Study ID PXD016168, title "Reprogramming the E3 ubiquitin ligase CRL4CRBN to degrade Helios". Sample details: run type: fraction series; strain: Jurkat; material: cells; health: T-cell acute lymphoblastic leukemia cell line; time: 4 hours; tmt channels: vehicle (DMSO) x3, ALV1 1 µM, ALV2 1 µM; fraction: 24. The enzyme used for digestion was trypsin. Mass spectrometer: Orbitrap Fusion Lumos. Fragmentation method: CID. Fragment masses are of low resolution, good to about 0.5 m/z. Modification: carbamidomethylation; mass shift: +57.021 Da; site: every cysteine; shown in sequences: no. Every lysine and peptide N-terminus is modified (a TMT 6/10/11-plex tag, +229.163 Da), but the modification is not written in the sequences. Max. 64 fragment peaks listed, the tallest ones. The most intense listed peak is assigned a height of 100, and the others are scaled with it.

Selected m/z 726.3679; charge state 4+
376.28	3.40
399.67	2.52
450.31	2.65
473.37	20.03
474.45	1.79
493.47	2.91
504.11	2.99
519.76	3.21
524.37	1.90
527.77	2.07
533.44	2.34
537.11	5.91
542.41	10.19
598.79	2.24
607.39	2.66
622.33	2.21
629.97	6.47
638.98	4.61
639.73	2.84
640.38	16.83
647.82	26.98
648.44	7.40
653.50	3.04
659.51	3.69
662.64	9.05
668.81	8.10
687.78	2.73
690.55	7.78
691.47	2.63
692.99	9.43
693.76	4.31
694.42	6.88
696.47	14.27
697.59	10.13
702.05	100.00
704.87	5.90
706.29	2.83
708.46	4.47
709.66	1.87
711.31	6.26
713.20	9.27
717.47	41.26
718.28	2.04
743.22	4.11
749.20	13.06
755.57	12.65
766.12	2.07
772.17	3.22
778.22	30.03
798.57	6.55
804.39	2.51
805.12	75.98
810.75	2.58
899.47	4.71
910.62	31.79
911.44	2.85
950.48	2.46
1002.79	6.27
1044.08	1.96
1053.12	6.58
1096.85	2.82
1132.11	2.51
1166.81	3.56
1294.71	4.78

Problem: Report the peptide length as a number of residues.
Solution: It has 24 residues.

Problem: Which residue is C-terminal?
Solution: Residue: lysine (K).

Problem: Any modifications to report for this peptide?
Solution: Affirmative: phosphorylation on S22.

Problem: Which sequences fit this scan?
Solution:
1. REHASIDAQSGAGVPNPSTSAS[Phospho]PK (0.99)

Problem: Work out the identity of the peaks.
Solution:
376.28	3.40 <y1>
399.67	2.52 <none>
450.31	2.65 <none>
473.37	20.03 <y2>
474.45	1.79 <y2 iso1>
493.47	2.91 <y8-H3PO4^2>
504.11	2.99 <none>
519.76	3.21 <none>
524.37	1.90 <none>
527.77	2.07 <none>
533.44	2.34 <none>
537.11	5.91 <none>
542.41	10.19 <y3-H3PO4 or y8^2>
598.79	2.24 <none>
607.39	2.66 <none>
622.33	2.21 <y3-H2O>
629.97	6.47 <none>
638.98	4.61 <none>
639.73	2.84 <none>
640.38	16.83 <y3>
647.82	26.98 <y10^2>
648.44	7.40 <none>
653.50	3.04 <none>
659.51	3.69 <none>
662.64	9.05 <none>
668.81	8.10 <b18^3>
687.78	2.73 <none>
690.55	7.78 <none>
691.47	2.63 <none>
692.99	9.43 <none>
693.76	4.31 <none>
694.42	6.88 <y4-NH3>
696.47	14.27 <none>
697.59	10.13 <none>
702.05	100.00 <prec-H3PO4^4>
704.87	5.90 <none>
706.29	2.83 <none>
708.46	4.47 <none>
709.66	1.87 <none>
711.31	6.26 <y4>
713.20	9.27 <none>
717.47	41.26 <none>
718.28	2.04 <none>
743.22	4.11 <none>
749.20	13.06 <b21-H2O^3>
755.57	12.65 <b13^2>
766.12	2.07 <none>
772.17	3.22 <none>
778.22	30.03 <b22-H3PO4^3>
798.57	6.55 <y5>
804.39	2.51 <none>
805.12	75.98 <b14^2>
810.75	2.58 <none>
899.47	4.71 <y6>
910.62	31.79 <b16^2>
911.44	2.85 <none>
950.48	2.46 <none>
1002.79	6.27 <b18^2>
1044.08	1.96 <none>
1053.12	6.58 <b19^2>
1096.85	2.82 <none>
1132.11	2.51 <b21^2>
1166.81	3.56 <b22-H3PO4^2>
1294.71	4.78 <y10>

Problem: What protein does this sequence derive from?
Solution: NAD-dependent protein deacetylase sirtuin-2 (SIRT2, Q8IXJ6), residues 347 to 370.

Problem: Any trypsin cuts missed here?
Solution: Cleavage did not occur after R1; the total is 1.